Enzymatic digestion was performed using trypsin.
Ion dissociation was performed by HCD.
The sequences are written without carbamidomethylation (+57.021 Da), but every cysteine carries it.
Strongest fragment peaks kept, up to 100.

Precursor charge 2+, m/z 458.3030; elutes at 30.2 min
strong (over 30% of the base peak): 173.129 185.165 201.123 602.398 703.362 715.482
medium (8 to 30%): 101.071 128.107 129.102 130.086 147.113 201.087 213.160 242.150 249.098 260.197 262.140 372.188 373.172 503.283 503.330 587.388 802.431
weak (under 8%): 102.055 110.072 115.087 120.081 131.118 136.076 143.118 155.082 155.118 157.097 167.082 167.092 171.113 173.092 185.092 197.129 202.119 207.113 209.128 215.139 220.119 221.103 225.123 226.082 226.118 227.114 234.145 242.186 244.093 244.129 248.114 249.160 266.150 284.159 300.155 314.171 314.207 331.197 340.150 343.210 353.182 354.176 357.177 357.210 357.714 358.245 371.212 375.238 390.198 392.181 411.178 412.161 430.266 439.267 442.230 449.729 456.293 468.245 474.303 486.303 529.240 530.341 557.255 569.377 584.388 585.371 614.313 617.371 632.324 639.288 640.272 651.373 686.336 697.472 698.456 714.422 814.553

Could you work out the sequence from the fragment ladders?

Taking the precursor at m/z 458.3030 with its charge of 2+, we get a neutral mass of 914.591 Da.

The y series is read from the C-terminus and starts from water plus a proton (19.018):
y1 147.113: +128.095 = K
y2 260.197: +113.084 = L/I
y4 503.330: +243.133 = a gap (could be D + K, or R + S, in either order)
y5 602.398: +99.068 = V
y6 715.482: +113.084 = L/I
y7 814.553: +99.071 = V
From the final y ion to the full peptide (MH+): 101.05 = T

Stepping through the b ions from the N-terminus, beginning from a proton (1.007):
b2 201.123: +200.116 = a gap (could be L/I + S, or T + V, in either order)
b3 314.207: +113.084 = L/I

That gives TVLV<gap 243.133>LK; these steps do not settle the rest. Each L may be isoleucine.

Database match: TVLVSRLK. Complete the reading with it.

Gap 243.133 -> SR (243.133)
The peptide's calculated mass is 914.591 Da.

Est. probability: 0.99
Fragment ions: 173.129 [a(2)] | 715.482 [y(6)] | 602.398 [y(5)] | 201.123 [b(2)] | 129.102 [y(1)-H2O] | 503.330 [y(4)] | 147.113 [y(1)] | 130.086 [y(1)-NH3] | 260.197 [y(2)] | 698.456 [y(6)-NH3] | 456.293 [internal LVSR] | 486.303 [y(4)-NH3] | 358.245 [y(6)++] | 314.207 [b(3)] | 585.371 [y(5)-NH3] | 697.472 [y(6)-H2O] | 584.388 [y(5)-H2O] | 814.553 [y(7)] | 242.186 [y(2)-H2O] | 343.210 [internal VSR]
Another precursor seems to contribute: IVAELQDK [z=2] - 213.160 [b(2)] | 262.140 [y(2)] | 390.198 [y(3)] | 503.283 [y(4)] | 632.324 [y(5)] | 703.362 [y(6)] | 802.431 [y(7)]